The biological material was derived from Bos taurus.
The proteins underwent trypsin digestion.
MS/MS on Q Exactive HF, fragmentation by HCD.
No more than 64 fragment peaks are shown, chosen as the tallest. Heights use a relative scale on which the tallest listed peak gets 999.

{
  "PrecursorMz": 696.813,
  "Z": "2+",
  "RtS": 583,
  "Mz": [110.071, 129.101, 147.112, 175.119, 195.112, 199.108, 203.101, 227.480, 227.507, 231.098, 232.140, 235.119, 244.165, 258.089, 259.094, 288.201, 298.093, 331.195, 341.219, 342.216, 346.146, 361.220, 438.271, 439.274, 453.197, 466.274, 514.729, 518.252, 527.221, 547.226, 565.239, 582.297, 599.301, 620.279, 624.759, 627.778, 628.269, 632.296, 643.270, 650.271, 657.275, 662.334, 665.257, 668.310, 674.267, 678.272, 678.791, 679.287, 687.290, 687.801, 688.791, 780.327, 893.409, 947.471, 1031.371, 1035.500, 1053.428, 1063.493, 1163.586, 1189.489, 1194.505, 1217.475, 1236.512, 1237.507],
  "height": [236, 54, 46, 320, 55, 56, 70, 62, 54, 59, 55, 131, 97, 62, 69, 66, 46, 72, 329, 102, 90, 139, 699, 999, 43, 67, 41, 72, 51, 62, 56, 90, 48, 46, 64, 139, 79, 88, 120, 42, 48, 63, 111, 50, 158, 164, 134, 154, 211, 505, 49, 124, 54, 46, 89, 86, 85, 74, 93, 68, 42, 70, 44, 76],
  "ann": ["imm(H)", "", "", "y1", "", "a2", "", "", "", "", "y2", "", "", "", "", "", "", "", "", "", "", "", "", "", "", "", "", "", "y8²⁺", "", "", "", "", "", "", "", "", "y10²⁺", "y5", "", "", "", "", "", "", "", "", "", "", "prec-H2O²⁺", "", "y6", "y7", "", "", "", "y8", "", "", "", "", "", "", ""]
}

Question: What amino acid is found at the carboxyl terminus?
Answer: R = arginine.

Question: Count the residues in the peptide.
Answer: Number of residues: 11.

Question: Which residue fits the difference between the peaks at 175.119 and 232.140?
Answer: The gap is 57.021, which matches glycine (G), residue mass 57.021.

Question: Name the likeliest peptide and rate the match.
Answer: EPLC[Carbamidomethyl]LHNC[Carbamidomethyl]HGR
Match confidence: high

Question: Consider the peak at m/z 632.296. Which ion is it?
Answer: m/z 632.296 is y10²⁺: the last 10 residues (PLCLHNCHGR), charge 2+.

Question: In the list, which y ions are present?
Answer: y1, y2, y5, y6, y7, y8 and y10.

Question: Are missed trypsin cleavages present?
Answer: Count: 0.

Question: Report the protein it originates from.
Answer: Tenascin (TNC, F1MRZ6), residues 281 to 291.